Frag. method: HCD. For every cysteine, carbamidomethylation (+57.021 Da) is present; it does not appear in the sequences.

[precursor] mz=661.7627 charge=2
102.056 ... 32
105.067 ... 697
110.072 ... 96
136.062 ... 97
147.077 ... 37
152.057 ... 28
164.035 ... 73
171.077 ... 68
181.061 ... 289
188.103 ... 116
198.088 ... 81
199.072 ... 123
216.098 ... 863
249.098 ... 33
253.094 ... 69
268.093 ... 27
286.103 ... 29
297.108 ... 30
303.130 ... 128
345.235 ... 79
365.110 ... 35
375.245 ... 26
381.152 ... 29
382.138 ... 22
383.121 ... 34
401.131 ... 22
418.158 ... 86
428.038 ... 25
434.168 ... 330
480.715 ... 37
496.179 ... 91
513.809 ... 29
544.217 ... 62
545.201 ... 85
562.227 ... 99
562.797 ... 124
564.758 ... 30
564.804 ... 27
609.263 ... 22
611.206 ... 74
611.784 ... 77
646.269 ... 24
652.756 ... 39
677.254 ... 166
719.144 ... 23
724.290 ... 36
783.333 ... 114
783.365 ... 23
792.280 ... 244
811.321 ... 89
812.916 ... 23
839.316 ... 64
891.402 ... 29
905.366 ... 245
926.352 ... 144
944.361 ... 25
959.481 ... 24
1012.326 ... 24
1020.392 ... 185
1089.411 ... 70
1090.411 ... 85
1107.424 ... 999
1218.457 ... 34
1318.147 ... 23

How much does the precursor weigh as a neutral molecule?
It comes to 1321.511 Da, via (m/z − 1.00728) × 2.

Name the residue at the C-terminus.
Y = tyrosine.

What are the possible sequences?
SQSDLDDQHDY, firm

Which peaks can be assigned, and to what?
297.108 → y2
434.168 → y3
562.227 → y4
677.254 → y5
792.280 → y6
905.366 → y7
1020.392 → y8
1107.424 → y9
216.098 → b2
303.130 → b3
418.158 → b4
646.269 → b6
544.217 → y4-H2O
545.201 → y4-NH3
1089.411 → y9-H2O
1218.457 → y10-NH3
198.088 → b2-H2O
199.072 → b2-NH3
286.103 → b3-NH3
401.131 → b4-NH3
188.103 → a2
652.756 → p-H2O++
253.094 → int. HD
381.152 → int. DQH
496.179 → int. DDQH
110.072 → Imm-H
1090.411 → y9-H2O isotope

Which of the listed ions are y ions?
y2, y3, y4, y5, y6, y7, y8 and y9.